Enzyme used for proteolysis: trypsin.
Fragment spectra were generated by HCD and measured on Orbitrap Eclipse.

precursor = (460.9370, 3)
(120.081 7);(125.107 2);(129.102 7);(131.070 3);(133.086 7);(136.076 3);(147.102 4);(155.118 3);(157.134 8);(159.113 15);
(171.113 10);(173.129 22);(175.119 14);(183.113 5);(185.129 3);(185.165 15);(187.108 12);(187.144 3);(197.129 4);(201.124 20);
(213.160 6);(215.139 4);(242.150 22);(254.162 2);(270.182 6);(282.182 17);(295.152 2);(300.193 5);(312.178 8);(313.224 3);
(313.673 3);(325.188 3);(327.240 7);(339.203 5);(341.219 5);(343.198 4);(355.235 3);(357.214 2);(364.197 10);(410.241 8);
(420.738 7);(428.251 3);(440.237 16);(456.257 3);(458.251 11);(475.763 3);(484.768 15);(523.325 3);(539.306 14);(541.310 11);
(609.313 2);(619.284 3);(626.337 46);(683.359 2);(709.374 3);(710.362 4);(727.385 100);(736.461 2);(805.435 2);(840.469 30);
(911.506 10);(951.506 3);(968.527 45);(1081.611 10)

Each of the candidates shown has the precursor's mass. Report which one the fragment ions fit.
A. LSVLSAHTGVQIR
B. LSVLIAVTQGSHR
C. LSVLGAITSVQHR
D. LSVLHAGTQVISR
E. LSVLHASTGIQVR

Candidate C. b and y ions matched to peaks: 7 for A, 8 for B, 18 for C, 7 for D and 7 for E.

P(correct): 0.99
Peak identities: y1 (175.119), y2 (312.178), y3 (440.237), y4 (539.306), y5 (626.337), y5++ (313.673), y6 (727.385), y6++ (364.197), y7 (840.469), y7++ (420.738), y8 (911.506), y8++ (456.257), y9 (968.527), y9++ (484.768), y10 (1081.611), y10++ (541.310), b2 (201.124), b3 (300.193), y2-NH3 (295.152), y5-NH3 (609.313), y6-H2O (709.374), y6-NH3 (710.362), y9-NH3 (951.506), y9-H2O++ (475.763), b2-H2O (183.113), b3-H2O (282.182), b6-H2O (523.325), a2 (173.129), internal AI-CO (157.134), internal SV-CO (159.113), internal LG (171.113), internal AI (185.129), internal VL-CO (185.165), internal SV (187.108), internal IT-CO (187.144), internal IT-H2O (197.129), internal VL (213.160), internal IT (215.139), internal LGA (242.150), internal VLG (270.182), internal VLGA (341.219), internal GAIT (343.198), internal LGAI (355.235), internal SVLG (357.214)